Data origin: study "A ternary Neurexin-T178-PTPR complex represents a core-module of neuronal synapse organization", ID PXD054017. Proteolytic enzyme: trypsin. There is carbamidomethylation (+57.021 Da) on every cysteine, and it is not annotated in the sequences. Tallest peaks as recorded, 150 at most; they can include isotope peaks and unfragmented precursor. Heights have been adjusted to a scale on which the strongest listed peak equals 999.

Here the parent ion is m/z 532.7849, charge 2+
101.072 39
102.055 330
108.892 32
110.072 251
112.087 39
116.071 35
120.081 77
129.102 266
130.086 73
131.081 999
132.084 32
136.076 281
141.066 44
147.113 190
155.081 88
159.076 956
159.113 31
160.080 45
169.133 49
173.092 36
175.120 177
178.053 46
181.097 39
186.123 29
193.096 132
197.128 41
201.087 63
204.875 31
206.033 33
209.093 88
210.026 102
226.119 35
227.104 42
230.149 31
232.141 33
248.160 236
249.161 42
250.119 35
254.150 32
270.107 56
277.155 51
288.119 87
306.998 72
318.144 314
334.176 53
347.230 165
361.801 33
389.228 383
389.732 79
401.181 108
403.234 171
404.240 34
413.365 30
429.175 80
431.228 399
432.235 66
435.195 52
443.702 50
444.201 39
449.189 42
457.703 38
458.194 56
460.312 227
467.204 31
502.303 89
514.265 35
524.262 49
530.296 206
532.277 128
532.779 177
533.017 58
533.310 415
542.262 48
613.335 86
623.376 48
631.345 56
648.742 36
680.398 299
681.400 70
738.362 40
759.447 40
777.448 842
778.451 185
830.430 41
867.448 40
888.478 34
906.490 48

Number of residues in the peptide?
10 residues.

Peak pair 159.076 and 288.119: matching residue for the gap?
The separation is 129.043, consistent with glutamate (E) at residue mass 129.043.

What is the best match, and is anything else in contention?
SAEPGYLVTK
How sure: secure
Not ruled out: none close

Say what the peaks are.
  131.081 a2
  159.076 b2
  777.448 y7
  431.228 int(PGYL)
  389.228 y7++
  102.055 Imm-E
  318.144 int(PGY)
  680.398 y6
  136.076 Imm-Y
  129.102 y1-H2O
  248.160 y2
  460.312 y4
  530.296 int(PGYLV)
  147.113 y1
  778.451 y7 M+1
  347.230 y3
  155.081 int(PG)
  209.093 int(EP-H2O)
  288.119 b3
  389.732 y7++ M+1
  130.086 y1-NH3
  681.400 y6 M+1
  432.235 int(PGYL) M+1
  201.087 int(AE)
  270.107 b3-H2O
  631.345 int(PGYLVT)
  334.176 int(GYL)
  277.155 int(YL)
  623.376 y5
  906.490 y8
  160.080 b2 M+1
  141.066 b2-H2O
  227.104 int(EP)
  249.161 int(YL-CO)
  759.447 y7-H2O
  173.092 int(AE-CO)
  888.478 y8-H2O
  132.084 a2 M+1
  230.149 y2-H2O

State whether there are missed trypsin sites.
There are none.